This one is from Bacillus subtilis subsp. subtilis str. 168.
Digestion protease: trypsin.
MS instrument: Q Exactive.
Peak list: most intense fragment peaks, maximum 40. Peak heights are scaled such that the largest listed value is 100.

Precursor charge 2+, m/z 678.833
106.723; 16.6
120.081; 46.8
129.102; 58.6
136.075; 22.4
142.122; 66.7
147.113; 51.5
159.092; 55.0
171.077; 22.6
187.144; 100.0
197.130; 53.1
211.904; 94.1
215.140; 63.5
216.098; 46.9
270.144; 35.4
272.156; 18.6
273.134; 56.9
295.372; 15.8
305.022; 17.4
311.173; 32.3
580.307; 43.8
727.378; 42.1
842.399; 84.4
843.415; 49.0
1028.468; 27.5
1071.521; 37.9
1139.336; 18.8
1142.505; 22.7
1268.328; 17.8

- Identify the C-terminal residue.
  Lysine, symbol K.

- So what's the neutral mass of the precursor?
  With 1.00728 as the proton mass, (m/z − 1.00728) × 2 = 1355.651 Da.

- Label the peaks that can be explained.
  m/z 187.144: a2
m/z 842.399: y7
m/z 215.140: b2
m/z 129.102: y1-H2O
m/z 159.092: imm. W
m/z 197.130: b2-H2O
m/z 147.113: y1
m/z 216.098: int(TN)
m/z 120.081: imm. F
m/z 580.307: y5
m/z 727.378: y6
m/z 311.173: b3-H2O
m/z 1028.468: y8
m/z 1142.505: y9

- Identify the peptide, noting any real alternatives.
  ITNWN(deam)FTNFAK 0.99

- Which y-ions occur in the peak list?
  y1, y5, y6, y7, y8 and y9.